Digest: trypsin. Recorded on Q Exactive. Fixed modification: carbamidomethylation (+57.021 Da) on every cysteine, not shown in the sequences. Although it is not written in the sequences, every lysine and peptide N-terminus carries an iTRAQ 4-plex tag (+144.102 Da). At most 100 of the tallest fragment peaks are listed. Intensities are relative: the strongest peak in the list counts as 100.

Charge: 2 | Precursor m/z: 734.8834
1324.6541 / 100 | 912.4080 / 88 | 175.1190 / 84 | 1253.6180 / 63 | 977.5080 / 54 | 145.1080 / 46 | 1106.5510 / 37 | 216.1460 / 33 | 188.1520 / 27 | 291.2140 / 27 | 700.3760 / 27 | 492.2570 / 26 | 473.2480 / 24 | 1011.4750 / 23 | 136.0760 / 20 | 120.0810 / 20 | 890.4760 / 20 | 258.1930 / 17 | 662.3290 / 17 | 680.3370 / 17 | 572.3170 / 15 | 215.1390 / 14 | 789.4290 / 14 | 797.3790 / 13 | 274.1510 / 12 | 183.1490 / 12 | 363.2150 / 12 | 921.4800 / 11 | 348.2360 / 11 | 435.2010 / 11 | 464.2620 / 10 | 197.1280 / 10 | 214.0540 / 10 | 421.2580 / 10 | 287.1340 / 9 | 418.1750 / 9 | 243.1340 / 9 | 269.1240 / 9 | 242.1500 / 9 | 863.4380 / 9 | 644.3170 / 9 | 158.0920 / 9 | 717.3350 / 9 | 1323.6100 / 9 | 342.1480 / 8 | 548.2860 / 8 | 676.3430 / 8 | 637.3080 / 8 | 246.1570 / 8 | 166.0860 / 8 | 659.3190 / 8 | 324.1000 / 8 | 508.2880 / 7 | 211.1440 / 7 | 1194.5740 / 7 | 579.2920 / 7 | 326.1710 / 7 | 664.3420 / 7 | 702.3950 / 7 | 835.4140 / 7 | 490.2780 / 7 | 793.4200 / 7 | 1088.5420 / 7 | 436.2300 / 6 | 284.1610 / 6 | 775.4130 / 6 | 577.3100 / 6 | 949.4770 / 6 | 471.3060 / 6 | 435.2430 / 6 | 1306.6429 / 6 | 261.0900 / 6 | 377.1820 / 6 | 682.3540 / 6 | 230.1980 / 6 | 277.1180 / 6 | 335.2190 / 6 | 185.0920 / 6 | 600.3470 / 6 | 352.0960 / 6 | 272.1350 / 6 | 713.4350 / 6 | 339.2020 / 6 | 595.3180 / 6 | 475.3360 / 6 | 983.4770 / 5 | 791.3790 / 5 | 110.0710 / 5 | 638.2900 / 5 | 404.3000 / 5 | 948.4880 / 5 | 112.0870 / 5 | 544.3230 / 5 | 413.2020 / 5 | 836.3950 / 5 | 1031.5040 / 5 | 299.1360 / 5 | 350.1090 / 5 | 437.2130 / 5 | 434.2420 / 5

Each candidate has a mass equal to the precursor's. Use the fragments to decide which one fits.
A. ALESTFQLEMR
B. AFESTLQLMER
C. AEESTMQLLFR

AFESTLQLMER, candidate B.

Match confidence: 99%
Ions assigned: imm(R-NH3) 112.09, imm(F) 120.08, whole tag 145.11, y1-NH3 158.09, y1 175.12, a1 188.15, b1 216.15, y2-NH3 287.13, a2 335.22, b2 363.22, y3-NH3 418.18, y3 435.20, a3 464.26, b3 492.26, y4 548.29, b4 579.29, y5-NH3 659.32, b5-H2O 662.33, y5 676.34, b5 680.34, b6-H2O 775.41, y6 789.43, b6 793.42, y7 890.48, b7 921.48, y8 977.51, y9-H2O 1088.54, y9 1106.55, y10 1253.62